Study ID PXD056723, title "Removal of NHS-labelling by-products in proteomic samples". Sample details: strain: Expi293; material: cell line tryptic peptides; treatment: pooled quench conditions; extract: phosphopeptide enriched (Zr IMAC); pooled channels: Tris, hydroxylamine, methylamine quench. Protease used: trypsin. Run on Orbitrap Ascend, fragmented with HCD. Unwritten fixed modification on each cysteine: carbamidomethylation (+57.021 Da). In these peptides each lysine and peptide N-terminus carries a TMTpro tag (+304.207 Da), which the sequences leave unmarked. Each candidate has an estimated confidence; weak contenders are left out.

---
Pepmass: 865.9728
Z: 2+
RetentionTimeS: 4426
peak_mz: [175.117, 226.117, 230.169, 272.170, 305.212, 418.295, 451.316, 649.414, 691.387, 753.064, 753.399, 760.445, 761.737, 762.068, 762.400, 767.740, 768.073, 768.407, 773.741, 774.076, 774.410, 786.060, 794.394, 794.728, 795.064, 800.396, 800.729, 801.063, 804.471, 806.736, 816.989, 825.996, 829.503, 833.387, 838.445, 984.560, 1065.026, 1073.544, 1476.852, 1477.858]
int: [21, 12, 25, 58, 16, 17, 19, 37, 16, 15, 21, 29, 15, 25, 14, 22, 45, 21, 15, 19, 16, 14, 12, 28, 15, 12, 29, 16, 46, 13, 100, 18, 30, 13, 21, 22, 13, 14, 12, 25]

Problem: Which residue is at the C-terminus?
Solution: K (lysine).

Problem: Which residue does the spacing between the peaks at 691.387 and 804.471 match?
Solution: The step is 113.084; leucine or isoleucine (L/I) has residue mass 113.084 and matches it.

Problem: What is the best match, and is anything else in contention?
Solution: ISEGLPT(ph)PTK
Chance of being right: 0.99

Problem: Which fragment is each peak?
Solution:
- 451.316: y1 +K
- 649.414: y3 +PT
- 418.295: b1 +I
- 691.387: b4 +SEG
- 804.471: b5 +L
- 829.503: y5-H3PO4
- 984.560: b7-H3PO4
- 816.989: prec-H3PO4++
- 305.212: cleaved tag